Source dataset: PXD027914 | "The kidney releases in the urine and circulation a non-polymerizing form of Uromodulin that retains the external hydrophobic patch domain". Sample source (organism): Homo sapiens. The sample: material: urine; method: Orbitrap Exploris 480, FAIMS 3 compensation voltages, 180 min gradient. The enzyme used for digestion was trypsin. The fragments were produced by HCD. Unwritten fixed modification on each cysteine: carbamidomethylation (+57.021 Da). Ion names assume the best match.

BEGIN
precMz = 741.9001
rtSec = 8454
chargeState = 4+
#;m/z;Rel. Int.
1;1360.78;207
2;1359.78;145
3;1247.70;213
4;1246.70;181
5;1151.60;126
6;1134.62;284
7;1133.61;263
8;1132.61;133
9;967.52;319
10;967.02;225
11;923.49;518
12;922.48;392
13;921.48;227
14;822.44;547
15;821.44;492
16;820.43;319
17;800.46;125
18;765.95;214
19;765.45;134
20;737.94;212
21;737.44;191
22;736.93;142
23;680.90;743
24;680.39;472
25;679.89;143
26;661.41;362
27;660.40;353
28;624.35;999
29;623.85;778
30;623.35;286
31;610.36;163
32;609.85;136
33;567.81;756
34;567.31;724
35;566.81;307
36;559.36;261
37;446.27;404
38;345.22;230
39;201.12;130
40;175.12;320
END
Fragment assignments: no assignments
Matches: no peptide assigned
Neutral mass: 2963.571 Da